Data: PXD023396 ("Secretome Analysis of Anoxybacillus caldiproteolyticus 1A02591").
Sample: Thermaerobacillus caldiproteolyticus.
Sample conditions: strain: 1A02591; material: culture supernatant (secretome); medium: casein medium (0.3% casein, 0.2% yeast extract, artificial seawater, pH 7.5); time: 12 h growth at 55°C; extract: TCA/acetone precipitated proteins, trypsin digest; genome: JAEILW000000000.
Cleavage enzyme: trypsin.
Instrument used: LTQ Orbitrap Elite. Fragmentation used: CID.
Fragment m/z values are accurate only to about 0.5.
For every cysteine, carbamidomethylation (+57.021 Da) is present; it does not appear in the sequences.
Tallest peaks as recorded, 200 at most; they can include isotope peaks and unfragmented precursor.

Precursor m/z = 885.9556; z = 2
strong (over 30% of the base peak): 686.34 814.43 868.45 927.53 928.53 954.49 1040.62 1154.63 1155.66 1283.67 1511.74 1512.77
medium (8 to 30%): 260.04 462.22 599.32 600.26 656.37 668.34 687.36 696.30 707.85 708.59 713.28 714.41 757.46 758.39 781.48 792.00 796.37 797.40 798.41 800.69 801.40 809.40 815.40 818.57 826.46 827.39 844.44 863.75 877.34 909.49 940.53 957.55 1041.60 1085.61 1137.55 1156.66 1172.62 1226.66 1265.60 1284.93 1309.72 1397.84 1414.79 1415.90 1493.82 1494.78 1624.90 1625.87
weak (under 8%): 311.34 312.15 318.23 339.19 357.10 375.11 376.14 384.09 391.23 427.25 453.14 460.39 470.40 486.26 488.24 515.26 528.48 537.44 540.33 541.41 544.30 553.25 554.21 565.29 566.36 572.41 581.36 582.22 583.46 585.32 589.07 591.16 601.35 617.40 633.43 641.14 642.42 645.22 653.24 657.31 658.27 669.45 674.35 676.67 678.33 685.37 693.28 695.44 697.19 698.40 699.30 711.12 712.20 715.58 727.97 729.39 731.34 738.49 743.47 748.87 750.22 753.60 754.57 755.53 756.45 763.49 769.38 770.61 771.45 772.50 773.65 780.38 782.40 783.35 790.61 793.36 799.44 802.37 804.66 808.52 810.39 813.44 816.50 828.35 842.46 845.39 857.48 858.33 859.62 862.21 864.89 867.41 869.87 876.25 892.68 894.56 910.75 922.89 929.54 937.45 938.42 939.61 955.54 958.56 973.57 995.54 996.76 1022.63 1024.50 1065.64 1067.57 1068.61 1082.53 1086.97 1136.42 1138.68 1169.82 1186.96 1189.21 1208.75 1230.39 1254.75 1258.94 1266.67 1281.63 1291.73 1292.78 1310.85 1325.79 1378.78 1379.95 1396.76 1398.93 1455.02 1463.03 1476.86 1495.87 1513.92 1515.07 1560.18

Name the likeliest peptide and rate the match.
{"GLSVMENILQSHSDIK": "near certain"}

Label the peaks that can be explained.
m/z 339.19: b4-18
m/z 462.22: y4
m/z 488.24: b5
m/z 581.36: y5-18
m/z 599.32: y5 or b6-18
m/z 617.40: b6
m/z 668.34: y6-18
m/z 669.45: y6-18 isotope
m/z 686.34: y6
m/z 687.36: y6 isotope
m/z 707.85: y12^2+
m/z 713.28: b7-18
m/z 731.34: b7
m/z 757.46: y13^2+
m/z 796.37: y7-18
m/z 797.40: y7-17
m/z 798.41: y7-17 isotope
m/z 801.40: y14^2+
m/z 814.43: y7
m/z 815.40: y7 isotope
m/z 826.46: b8-18
m/z 827.39: b8-17
m/z 828.35: b8-17 isotope
m/z 844.44: b8
m/z 845.39: b8 isotope
m/z 909.49: y8-18
m/z 927.53: y8
m/z 928.53: y8 isotope
m/z 939.61: b9-18
m/z 940.53: b9-17
m/z 957.55: b9
m/z 958.56: b9 isotope
m/z 1022.63: y9-18
m/z 1040.62: y9
m/z 1041.60: y9 isotope
m/z 1067.57: b10-18
m/z 1085.61: b10
m/z 1154.63: y10
m/z 1155.66: y10 isotope
m/z 1172.62: b11
m/z 1283.67: y11
m/z 1291.73: b12-18
m/z 1292.78: b12-18 isotope
m/z 1309.72: b12
m/z 1310.85: b12 isotope
m/z 1378.78: b13-18
m/z 1379.95: b13-18 isotope
m/z 1414.79: y12
m/z 1415.90: y12 isotope
m/z 1493.82: b14-18
m/z 1494.78: b14-18 isotope
m/z 1511.74: b14
m/z 1512.77: b14 isotope
m/z 1624.90: b15
m/z 1625.87: b15 isotope

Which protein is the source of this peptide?
Ribose import binding protein RbsB (HNR31_001291, A0A7W0BXG0), residues 211 to 226.